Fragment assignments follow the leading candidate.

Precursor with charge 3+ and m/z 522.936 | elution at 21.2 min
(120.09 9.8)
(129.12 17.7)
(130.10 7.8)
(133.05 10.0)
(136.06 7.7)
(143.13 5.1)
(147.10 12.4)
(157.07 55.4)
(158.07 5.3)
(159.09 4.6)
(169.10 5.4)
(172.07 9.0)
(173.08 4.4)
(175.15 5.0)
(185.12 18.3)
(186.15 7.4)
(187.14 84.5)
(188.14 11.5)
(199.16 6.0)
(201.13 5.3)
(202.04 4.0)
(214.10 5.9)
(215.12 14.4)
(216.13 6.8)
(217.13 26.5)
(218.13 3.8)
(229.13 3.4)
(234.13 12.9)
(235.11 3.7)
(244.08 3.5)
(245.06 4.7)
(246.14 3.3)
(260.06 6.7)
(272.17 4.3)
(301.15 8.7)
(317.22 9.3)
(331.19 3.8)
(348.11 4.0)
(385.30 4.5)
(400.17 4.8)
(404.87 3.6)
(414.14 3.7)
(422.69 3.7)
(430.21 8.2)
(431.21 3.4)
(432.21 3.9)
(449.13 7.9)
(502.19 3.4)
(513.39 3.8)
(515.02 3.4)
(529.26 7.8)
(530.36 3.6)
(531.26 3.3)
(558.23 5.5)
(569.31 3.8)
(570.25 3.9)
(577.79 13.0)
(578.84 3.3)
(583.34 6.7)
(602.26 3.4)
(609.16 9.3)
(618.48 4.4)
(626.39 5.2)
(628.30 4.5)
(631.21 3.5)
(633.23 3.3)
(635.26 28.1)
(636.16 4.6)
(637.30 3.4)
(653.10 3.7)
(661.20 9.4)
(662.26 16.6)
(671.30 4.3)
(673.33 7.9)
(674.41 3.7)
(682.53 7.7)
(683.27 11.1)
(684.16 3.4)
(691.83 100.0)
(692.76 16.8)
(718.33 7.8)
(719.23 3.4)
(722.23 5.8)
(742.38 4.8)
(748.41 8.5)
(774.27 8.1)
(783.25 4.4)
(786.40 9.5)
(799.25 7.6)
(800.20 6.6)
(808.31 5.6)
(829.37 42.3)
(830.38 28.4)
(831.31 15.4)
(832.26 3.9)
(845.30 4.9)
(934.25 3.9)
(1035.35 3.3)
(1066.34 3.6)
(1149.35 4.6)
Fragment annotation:
ion	m/z
immonium F	120.09
y1-H2O	129.12
y1	147.10
a2	157.07
b2	185.12
y2-NH3	217.13
y2	234.13
y3	348.11
y4	449.13
b5	569.31
y9^2	577.79
y5	609.16
y10^2	635.26
y11-NH3^2 or y11-H2O^2	683.27
y11^2	691.83
y6	722.23
y12^2	748.41
b7	845.30
Peptide call: ALIDRFELC[+57.0215]TNSK (0.99)
Mods: carbamidomethylation on C9 | Chemical formula: C67H111N19O22S | Calculated monoisotopic mass: 1565.7872 Da | Matched intensity: 36% | Bond coverage: 11 of 12 | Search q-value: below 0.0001 | Source protein: Integrator complex subunit 7 (defl, Q9VT41) | Organism: Drosophila melanogaster | Observed mass: 1565.786 Da | Order not fixed by the main ion series: F6-E7

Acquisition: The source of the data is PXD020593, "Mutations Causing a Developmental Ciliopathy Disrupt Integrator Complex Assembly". The study's record names Drosophila melanogaster and Homo sapiens. Sample conditions: strain: S2. The peptides result from digestion with trypsin. Measured on Orbitrap Fusion. Expect fragment mass errors of up to 0.5 m/z.